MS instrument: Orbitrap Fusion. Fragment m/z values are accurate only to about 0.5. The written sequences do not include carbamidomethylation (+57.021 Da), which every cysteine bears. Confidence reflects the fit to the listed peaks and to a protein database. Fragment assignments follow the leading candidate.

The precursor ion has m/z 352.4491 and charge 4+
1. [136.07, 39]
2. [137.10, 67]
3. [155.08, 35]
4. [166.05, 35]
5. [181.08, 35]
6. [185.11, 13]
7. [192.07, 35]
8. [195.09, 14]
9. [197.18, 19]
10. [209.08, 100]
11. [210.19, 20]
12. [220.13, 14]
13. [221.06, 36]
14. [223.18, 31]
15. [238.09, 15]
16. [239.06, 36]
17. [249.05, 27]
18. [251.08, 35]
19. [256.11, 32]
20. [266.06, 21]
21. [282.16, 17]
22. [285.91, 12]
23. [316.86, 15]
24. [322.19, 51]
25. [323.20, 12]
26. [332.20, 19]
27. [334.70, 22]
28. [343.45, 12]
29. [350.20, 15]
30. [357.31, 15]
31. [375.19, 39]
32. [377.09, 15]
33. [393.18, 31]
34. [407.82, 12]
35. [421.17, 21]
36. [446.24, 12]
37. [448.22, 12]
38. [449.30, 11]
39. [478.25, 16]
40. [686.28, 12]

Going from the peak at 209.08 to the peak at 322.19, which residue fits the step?
They sit 113.11 apart, and that matches leucine or isoleucine (L/I) (residue mass 113.08).

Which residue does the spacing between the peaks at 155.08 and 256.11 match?
The gap equals 101.03 and corresponds to threonine (T), which has a residue mass of 101.05.

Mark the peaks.
* 155.08 = y1 +K[Label:13C(6)15N(2)]
* 256.11 = y2 +T
* 393.18 = y3 +H
* 197.18 = y3++
* 209.08 = b2 +AH
* 322.19 = b3 +L
* 421.17 = b4 +V
* 686.28 = b6 +QH
* 407.82 = b7++ +Q
* 137.10 = y1-H2O
* 238.09 = y2-H2O
* 334.70 = b6-H2O++
* 181.08 = a2

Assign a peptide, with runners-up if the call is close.
AHLVQHQSIHTK[Label:13C(6)15N(2)] [99%]